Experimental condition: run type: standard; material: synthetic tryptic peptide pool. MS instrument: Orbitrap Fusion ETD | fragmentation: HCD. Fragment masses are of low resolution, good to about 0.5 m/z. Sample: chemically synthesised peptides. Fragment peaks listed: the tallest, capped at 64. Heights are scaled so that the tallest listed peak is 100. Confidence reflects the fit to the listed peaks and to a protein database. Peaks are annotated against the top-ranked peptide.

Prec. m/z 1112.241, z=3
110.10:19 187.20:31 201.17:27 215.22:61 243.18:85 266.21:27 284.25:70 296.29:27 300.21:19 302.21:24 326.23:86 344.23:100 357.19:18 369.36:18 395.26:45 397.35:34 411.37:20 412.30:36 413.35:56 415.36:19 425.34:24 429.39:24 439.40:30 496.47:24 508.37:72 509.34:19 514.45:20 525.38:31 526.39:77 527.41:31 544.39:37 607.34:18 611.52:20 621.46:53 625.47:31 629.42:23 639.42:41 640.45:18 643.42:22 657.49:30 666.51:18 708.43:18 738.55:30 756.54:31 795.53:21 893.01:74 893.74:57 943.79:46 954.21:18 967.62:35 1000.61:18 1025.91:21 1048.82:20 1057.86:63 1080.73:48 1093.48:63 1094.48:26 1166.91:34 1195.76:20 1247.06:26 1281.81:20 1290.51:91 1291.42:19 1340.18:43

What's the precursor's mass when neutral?
3333.701 Da, calculated as (m/z − 1.00728) × 3.

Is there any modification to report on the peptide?
The answer is yes: carbamidomethylation on C9.

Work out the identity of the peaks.
284.25 [y2], 412.30 [y3], 525.38 [y4], 967.62 [y8], 1080.73 [y9], 1195.76 [y10], 893.01 [y15(2+)], 943.79 [y16(2+)], 1000.61 [y17(2+)], 1057.86 [y18(2+)], 1093.48 [y19(2+)], 1166.91 [y20(2+)], 1247.06 [y21(2+)], 1290.51 [y22(2+)], 243.18 [b2], 344.23 [b3], 544.39 [b5], 657.49 [b6], 756.54 [b7], 611.52 [b11(2+)], 266.21 [y2-H2O], 508.37 [y4-NH3], 621.46 [y5-NH3], 1048.82 [y18-H2O(2+)], 326.23 [b3-H2O], 526.39 [b5-H2O], 639.42 [b6-H2O], 738.55 [b7-H2O], 215.22 [a2], 429.39 [a4], 629.42 [a6 or y16(3+)], 110.10 [imm(H)], 509.34 [y4-NH3 isotope], 527.41 [b5-H2O isotope], 640.45 [b6-H2O isotope]

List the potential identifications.
LETLSLVSC(cam)FANNTPLEHLDLSQNLLQHK - 99%

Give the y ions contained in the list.
y2, y3, y4, y8, y9, y10, y15, y16, y17, y18, y19, y20, y21 and y22.